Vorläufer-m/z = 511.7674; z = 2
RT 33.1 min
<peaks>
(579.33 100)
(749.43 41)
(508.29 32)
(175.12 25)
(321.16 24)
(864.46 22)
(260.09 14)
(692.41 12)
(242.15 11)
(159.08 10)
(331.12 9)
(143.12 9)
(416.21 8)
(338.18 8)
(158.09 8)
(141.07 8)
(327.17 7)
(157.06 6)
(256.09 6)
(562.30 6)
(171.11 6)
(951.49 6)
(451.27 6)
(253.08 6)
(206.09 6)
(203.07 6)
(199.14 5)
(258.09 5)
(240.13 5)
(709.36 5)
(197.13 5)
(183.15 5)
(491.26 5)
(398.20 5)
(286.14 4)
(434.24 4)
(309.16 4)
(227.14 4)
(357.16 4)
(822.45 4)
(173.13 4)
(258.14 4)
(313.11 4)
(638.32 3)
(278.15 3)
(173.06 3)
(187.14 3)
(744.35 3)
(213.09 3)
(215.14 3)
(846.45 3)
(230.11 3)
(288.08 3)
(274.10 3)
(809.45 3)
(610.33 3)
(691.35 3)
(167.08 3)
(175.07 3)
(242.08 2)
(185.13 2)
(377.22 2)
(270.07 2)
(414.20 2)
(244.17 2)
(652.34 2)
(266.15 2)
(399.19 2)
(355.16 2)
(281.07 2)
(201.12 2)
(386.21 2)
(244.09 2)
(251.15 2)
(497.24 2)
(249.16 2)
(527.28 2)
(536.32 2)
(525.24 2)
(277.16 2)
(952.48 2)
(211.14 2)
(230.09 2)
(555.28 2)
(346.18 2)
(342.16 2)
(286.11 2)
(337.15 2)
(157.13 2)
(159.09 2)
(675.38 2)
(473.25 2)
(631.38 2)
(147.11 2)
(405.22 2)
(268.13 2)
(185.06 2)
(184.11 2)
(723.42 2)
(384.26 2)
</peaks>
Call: ASDGIAGLYR
Est. probability: 99%
Calculated monoisotopic mass: 1021.5193 Da | Precursor error: +1.0 ppm | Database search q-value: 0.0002 | Protein's organism: Madurella mycetomatis | Measured neutral mass: 1021.520 Da | Order not fixed by the main ion series: none
Peaks accounted for: 175.12: y1; 338.18: y2; 451.27: y3; 508.29: y4; 579.33: y5; 692.41: y6; 749.43: y7; 864.46: y8; 951.49: y9; 159.08: b2; 274.10: b3; 331.12: b4; 158.09: y1-NH3; 321.16: y2-NH3; 434.24: y3-NH3; 491.26: y4-NH3; 562.30: y5-NH3; 675.38: y6-NH3; 846.45: y8-H2O; 141.07: b2-H2O; 256.09: b3-H2O; 313.11: b4-H2O; 143.12: internal GI-CO; 157.13: internal IA-CO; 171.11: internal GI; 173.06: internal DG; 175.07: internal SD-CO; 185.06: internal SD-H2O; 185.13: internal IA; 203.07: internal SD; 242.08: internal SDG-H2O; 242.15: internal GIA; 249.16: internal LY-CO; 260.09: internal SDG; 277.16: internal LY; 286.14: internal DGI

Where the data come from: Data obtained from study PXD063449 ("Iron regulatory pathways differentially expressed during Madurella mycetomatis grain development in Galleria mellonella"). Organism(s): Madurella mycetomatis. Conditions of this sample: strain: MM55; material: mycelia; treatment: iron limitation; time: 7 days; medium: iron-deplete yeast nitrogen base with glucose and glutamine, pH 6.5; extract: SDS lysate, FASP tryptic digest. Protease used: trypsin. Setup: Q Exactive, HCD.